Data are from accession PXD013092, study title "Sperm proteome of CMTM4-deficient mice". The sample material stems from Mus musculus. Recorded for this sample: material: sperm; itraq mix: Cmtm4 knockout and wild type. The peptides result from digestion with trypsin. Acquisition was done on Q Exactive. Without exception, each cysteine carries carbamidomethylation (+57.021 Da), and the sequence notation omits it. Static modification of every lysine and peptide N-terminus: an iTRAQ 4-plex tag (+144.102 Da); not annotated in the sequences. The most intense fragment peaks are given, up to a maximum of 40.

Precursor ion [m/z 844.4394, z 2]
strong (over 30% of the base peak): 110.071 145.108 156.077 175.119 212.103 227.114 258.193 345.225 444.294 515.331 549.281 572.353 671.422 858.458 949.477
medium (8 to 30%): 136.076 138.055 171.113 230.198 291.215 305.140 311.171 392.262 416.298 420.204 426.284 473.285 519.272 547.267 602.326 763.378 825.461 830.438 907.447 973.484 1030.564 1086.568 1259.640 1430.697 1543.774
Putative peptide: LSQELDFVSHNVR
Probability correct: 90%
Elemental formula: C71[13C]3H118N21[15N]O23 | Calculated mass: 1686.8811 Da | Error: -10.0 ppm | Intensity explained: 35% | Cleavages seen: 7 of 12 | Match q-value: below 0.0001 | From protein: Nucleobindin-1 (Nucb1, Q02819) | Residues: 84-96 | Species: Mus musculus | Precursor neutral mass: 1686.864 Da | Stretches of unproven order: F7-V12
Labelled peaks: 110.071 Imm-H, 145.108 tag ion, 175.119 y(1), 230.198 a(1), 258.193 b(1), 345.225 b(2), 473.285 b(3), 602.326 b(4), 830.438 b(6), 858.458 y(7), 973.484 y(8), 1086.568 y(9), 1430.697 y(12)